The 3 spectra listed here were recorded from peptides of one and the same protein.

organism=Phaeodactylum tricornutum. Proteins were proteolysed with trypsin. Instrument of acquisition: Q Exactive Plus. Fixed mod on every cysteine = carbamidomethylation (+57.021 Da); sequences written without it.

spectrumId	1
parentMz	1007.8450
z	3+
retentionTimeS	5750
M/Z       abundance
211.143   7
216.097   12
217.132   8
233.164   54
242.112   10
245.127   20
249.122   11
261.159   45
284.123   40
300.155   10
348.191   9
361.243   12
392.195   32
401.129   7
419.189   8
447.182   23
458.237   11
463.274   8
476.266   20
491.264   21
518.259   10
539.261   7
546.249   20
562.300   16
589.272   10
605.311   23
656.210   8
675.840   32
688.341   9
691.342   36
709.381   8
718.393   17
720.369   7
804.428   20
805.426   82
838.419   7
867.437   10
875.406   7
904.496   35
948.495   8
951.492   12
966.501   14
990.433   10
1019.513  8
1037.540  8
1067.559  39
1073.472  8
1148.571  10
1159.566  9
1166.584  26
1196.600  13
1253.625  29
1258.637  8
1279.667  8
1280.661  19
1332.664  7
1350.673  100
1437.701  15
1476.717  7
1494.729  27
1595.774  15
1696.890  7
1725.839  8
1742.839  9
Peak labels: y3 +TIK at 361.243, y4 +D at 476.266, y5 +E at 605.311, y6 +L at 718.393, y7 +S at 805.426, y8 +V at 904.496, y9 +Y at 1067.559, y10 +E at 1196.600, y11 +G at 1253.625, y12 +P at 1350.673, y12²⁺ at 675.840, y13 +S at 1437.701, y14 +G at 1494.729, y15 +T at 1595.774, y16 +F at 1742.839, b2 +FL at 261.159, b3 +S at 348.191, b6 +QPF at 720.369, b7 +F at 867.437, b8 +V at 966.501, b9 +A at 1037.540, b10 +E at 1166.584, b11 +I at 1279.667, y12-H2O at 1332.664, y14-H2O at 1476.717, b4-H2O at 458.237, b8-H2O at 948.495, b10-H2O at 1148.571, a2 at 233.164, int SQ at 216.097, int PF-CO at 217.132, int GSP at 242.112, int PF at 245.127, int FT at 249.122, int PGE at 284.123, int VAE at 300.155, int PFF at 392.195, int PGEY at 447.182, int PFFV at 491.264, int PFFVA at 562.300, int PFFVAE at 691.342
Proposed sequence: FLSQPFFVAEIFTGSPGEYVSLEDTIK
P(correct): 99%
Lower-ranked matches: none found

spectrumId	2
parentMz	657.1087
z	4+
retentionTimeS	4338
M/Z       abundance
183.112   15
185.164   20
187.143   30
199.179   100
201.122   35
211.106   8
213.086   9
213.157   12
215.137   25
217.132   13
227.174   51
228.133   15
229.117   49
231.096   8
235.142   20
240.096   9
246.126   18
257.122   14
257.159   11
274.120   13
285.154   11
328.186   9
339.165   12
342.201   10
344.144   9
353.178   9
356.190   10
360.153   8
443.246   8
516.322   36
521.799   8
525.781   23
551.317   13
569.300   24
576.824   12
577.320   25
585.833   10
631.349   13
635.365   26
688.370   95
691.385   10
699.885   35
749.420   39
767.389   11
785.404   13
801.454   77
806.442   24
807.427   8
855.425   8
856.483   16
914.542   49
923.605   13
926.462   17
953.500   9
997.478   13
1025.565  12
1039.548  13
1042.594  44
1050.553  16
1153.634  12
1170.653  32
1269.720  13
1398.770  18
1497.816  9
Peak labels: y4 at 516.322, y5 +D at 631.349, y6 +G at 688.370, y7 +L at 801.454, y8 +L at 914.542, y9 +Q at 1042.594, y9²⁺ at 521.799, y10 +Q at 1170.653, y10²⁺ at 585.833, y11 +V at 1269.720, y11²⁺ at 635.365, y12 +E at 1398.770, y12²⁺ at 699.885, y13²⁺ +V at 749.420, y15²⁺ +TI at 856.483, b2 +II at 227.174, b7 at 785.404, y2-NH3 at 257.159, y9-NH3 at 1025.565, y10-NH3 at 1153.634, y10-H2O²⁺ at 576.824, y10-NH3²⁺ at 577.320, b7-H2O at 767.389, b9-H2O at 997.478, a2 at 199.179, int IV-CO at 185.164, int TI-CO at 187.143, int LD-CO at 201.122, int TE-H2O at 213.086, int IV at 213.157, int TI at 215.137, int VQ at 228.133, int LD at 229.117, int TE at 231.096, int QQ at 257.122, int VEV at 328.186, int ILD at 342.201, int LDD at 344.144, int VQQ at 356.190, int ETIV at 443.246
Proposed sequence: IILDDNTETIVEVQQLLGDNKVR
P(correct): 99%
Lower-ranked matches: none found

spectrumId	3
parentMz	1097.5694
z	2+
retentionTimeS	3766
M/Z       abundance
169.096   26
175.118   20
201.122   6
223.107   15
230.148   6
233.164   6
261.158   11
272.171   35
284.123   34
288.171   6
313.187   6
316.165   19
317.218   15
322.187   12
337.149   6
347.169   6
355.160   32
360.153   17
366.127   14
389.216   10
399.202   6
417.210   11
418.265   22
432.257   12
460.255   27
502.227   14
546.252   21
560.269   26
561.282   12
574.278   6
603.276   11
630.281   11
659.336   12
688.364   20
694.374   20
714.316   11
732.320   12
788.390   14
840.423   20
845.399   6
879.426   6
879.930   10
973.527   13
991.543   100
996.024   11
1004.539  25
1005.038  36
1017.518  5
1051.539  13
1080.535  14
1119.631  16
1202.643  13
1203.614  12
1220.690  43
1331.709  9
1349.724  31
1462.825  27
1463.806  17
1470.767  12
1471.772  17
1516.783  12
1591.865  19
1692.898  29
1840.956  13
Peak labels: y3 +GIK at 317.218, y4 +T at 418.265, y6 +FE at 694.374, y9 +PSI at 991.543, y10 +K at 1119.631, y11 +T at 1220.690, y12 +E at 1349.724, y13 +L at 1462.825, y14 +E at 1591.865, y15 +T at 1692.898, y18²⁺ +PAF at 1004.539, b3 +DAP at 284.123, b4 +A at 355.160, b5 +F at 502.227, b6 +T at 603.276, b7 +E at 732.320, b8 +L at 845.399, y9-H2O at 973.527, y12-H2O at 1331.709, y18-NH3²⁺ at 996.024, b4-H2O at 337.149, b7-H2O at 714.316, b16-H2O²⁺ at 879.930, int AP at 169.096, int SI at 201.122, int TK at 230.148, int IF-CO at 233.164, int IF at 261.158, int KPS at 313.187, int PAF at 316.165, int PAFT at 417.210, int PAFTE at 546.252, int PAFTEL at 659.336, y18²⁺ M+1 at 1005.038
Proposed sequence: DAPAFTELETKPSIFETGIK
P(correct): 99%
Lower-ranked matches: none found

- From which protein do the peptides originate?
  ATP synthase subunit beta, chloroplastic (atpB, A0T0D2).

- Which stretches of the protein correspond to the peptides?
  IILDDNTETIVEVQQLLGDNKVR (37-59), DAPAFTELETKPSIFETGIK (119-138), FLSQPFFVAEIFTGSPGEYVSLEDTIK (414-440).

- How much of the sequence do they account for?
  Out of 475 residues, 70; that is 15%.